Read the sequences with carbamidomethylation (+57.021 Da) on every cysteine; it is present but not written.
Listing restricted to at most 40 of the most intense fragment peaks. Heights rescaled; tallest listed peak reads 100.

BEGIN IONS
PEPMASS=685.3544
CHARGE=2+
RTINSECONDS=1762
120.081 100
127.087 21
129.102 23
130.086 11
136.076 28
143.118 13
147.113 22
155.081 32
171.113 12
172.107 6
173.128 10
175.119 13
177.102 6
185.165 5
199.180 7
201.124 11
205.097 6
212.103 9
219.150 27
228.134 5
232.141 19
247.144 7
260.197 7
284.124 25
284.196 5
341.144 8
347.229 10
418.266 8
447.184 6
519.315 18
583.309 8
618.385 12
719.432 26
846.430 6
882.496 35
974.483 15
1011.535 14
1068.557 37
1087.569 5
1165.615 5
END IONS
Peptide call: FGPGEYTVTASLK, confident
Modifications: none | Monoisotopic mass: 1368.6925 Da | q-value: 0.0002 | Precursor neutral mass: 1368.694 Da
Matched peaks: 120.081 is F immonium, 127.087 is int. GP-CO, 129.102 is y1-H2O, 130.086 is y1-NH3, 136.076 is Y immonium, 147.113 is y1, 155.081 is int. GP, 173.128 is int. TV-CO, 177.102 is a2, 201.124 is int. TV, 205.097 is b2, 212.103 is int. GPG, 260.197 is y2, 284.124 is int. PGE, 341.144 is int. GPGE, 347.229 is y3, 418.266 is y4, 519.315 is y5, 583.309 is y11^2, 618.385 is y6, 719.432 is y7, 882.496 is y8, 1011.535 is y9, 1068.557 is y10, 1165.615 is y11

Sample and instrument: Protein digestion was performed with trypsin. The fragmentation method was HCD, and the measurements were made on Q Exactive HF.